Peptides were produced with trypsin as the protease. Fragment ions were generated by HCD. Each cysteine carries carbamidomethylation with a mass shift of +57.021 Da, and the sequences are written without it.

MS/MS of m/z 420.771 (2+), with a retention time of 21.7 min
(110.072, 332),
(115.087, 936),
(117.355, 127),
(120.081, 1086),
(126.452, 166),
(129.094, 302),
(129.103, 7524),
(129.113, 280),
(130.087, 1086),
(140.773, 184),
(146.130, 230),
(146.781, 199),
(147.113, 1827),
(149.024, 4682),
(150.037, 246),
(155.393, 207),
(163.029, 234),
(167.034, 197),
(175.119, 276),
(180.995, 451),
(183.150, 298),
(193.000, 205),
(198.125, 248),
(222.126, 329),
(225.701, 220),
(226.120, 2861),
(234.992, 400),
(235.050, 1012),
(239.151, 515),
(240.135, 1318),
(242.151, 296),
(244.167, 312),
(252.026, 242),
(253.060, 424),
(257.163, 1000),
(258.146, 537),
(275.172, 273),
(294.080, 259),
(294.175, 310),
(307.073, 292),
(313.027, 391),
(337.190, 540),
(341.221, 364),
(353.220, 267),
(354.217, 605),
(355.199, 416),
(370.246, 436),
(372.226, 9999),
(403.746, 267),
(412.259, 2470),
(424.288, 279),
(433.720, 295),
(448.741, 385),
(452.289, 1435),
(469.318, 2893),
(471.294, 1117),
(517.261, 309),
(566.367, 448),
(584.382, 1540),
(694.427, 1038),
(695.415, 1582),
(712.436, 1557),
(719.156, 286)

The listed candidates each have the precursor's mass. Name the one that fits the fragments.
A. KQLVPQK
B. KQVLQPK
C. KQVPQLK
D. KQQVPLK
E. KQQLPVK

Choice A, KQLVPQK. b and y ions with a match: 11 for A, 8 for B, 5 for C, 5 for D and 5 for E.

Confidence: confident
Labelled peaks:
129.103 y_1-18
130.087 y_1-17
147.113 y_1
198.125 int(PQ-28)
226.120 int(PQ)
239.151 b_2-18
240.135 b_2-17
242.151 int(QL)
257.163 b_2
258.146 y_2-17
275.172 y_2
341.221 int(QLV)
353.220 b_3-17
354.217 y_3-18
355.199 y_3-17
370.246 b_3
372.226 y_3
412.259 precursor-17^2+
452.289 b_4-17
469.318 b_4
471.294 y_4
566.367 b_5
584.382 y_5
694.427 b_6
695.415 y_6-17
712.436 y_6